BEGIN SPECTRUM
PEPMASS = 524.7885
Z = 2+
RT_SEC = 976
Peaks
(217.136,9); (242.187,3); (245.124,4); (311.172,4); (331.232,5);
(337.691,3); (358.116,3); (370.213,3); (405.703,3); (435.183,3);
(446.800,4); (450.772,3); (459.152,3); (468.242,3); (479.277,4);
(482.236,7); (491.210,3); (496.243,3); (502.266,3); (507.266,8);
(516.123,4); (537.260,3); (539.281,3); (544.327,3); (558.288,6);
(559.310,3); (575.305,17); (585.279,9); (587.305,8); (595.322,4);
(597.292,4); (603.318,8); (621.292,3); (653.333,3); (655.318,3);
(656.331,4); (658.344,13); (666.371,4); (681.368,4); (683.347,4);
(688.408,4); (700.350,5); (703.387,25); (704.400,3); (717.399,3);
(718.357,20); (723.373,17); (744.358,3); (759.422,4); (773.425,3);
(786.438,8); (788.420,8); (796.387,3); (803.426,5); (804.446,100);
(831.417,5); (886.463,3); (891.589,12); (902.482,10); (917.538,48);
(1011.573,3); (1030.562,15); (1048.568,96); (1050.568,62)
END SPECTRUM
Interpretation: MLTKEDIAK
Conf.: 99%
Modifications: none | Elemental formula: C45H81N11O15S | Calculated monoisotopic mass: 1047.5634 Da | Matched intensity: 55% | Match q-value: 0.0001 | Measured neutral mass: 1047.562 Da | Order not fixed by the main ion series: none
Fragment assignments:
a2: 217.14
y3: 331.23
y5-NH3: 558.29
y5: 575.31
b5: 603.32
y6: 703.39
b6: 718.36
y7-H2O: 786.44
y7: 804.45
b7: 831.42
b8: 902.48
y8: 917.54
p: 1048.57

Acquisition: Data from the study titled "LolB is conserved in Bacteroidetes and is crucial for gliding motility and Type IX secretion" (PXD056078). The sample originates from Flavobacterium johnsoniae. Digestion was done with trypsin. Measured on timsTOF Pro.